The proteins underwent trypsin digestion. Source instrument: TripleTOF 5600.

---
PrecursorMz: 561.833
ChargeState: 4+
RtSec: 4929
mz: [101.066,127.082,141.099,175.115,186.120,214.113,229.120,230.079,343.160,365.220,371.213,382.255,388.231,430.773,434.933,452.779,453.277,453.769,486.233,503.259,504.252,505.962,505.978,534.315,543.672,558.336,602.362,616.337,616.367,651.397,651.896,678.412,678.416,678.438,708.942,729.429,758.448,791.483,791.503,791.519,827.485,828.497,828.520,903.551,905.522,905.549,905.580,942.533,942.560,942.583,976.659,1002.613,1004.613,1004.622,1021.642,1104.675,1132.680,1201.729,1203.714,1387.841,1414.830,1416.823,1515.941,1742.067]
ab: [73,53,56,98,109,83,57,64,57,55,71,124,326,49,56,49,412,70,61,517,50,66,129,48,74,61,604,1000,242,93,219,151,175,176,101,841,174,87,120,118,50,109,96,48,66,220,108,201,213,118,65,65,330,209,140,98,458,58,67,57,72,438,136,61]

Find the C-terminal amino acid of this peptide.
Arginine (R)

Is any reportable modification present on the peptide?
Yes, it is modified: an iTRAQ 4-plex tag on the N-terminus and an iTRAQ 4-plex tag on K1.

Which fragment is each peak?
229.120 is internal LD, 230.079 is internal DN, 343.160 is internal LDN, 365.220 is y6 2+, 388.231 is y3, 453.277 is b5 2+, 486.233 is y4-NH3, 503.259 is y4, 558.336 is b7-NH3 2+, 602.362 is b8 2+, 616.337 is y5, 651.896 is b9 2+, 678.416 is b3, 729.429 is y6, 758.448 is b11 2+, 791.503 is b4, 828.497 is y7, 905.549 is b5, 942.533 is y8, 1004.613 is b6, 1104.675 is a7, 1132.680 is b7, 1203.714 is b8, 1416.823 is b10, 1742.067 is b13

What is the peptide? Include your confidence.
(itraq4)-K(itraq4)FNLNVQAVNVLLDNVR (0.99)

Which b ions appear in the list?
b3, b4, b5, b6, b7, b8, b9, b10, b11 and b13.

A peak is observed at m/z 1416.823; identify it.
m/z 1416.823 is assigned as b10, that is, the first 10 residues (KFNLNVQAVN), charge 1+.

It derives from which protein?
Clathrin heavy chain 1 (CHC1, Q0WNJ6), residues 1088 to 1104 (other genes whose proteins hold it: 3).

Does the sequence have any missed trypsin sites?
1, C-terminal to K1.